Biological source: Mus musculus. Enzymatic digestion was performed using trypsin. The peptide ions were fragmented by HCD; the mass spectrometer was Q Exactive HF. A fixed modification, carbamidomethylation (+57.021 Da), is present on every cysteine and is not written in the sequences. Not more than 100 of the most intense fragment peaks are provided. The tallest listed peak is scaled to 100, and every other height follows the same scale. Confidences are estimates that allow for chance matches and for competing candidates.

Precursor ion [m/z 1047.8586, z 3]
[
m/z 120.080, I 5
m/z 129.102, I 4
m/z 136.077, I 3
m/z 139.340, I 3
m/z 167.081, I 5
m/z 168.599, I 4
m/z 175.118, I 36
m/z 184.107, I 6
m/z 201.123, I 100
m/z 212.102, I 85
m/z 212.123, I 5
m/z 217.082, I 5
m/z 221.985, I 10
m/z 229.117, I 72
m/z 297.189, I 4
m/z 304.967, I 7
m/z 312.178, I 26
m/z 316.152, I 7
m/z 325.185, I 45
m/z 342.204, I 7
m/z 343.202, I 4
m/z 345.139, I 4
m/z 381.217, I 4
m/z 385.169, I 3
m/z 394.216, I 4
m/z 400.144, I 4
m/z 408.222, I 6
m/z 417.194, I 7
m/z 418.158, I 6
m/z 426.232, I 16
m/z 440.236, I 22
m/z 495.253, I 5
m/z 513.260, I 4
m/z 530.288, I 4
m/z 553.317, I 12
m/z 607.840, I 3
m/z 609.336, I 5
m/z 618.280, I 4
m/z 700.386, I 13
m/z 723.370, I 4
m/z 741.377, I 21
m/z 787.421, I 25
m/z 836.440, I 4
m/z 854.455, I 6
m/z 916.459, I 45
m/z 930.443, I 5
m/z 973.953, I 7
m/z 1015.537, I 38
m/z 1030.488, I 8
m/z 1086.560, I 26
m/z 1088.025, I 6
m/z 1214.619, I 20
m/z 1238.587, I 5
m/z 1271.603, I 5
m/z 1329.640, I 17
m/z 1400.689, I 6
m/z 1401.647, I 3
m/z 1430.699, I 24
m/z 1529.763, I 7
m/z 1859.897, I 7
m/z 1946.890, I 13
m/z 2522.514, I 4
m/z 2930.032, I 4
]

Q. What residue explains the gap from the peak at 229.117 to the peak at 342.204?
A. The match is leucine or isoleucine (L/I): gap 113.087, residue mass 113.084.

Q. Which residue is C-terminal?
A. R, arginine.

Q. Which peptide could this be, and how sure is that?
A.
- DILPNLTSLDISGGTDVTDQAVESFLQHR - very high, 99%

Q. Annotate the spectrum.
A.
  175.118 y1
  312.178 y2
  440.236 y3
  553.317 y4
  700.386 y5
  787.421 y6
  394.216 y6(2+)
  916.459 y7
  1015.537 y8
  1086.560 y9
  1214.619 y10
  1329.640 y11
  1430.699 y12
  1529.763 y13
  1859.897 y17
  930.443 y17(2+)
  1946.890 y18
  973.953 y18(2+)
  1030.488 y19(2+)
  1088.025 y20(2+)
  1238.587 y23(2+)
  1400.689 y26(2+)
  229.117 b2
  342.204 b3
  854.455 b8
  836.440 b8-18
  201.123 a2
  184.107 internal PN-28
  212.102 internal PN
  217.082 internal TD
  325.185 internal LPN
  345.139 internal TDQ
  417.194 internal TSLD
  426.232 internal PNLT
  120.080 F immonium

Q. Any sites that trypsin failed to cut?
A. No, none.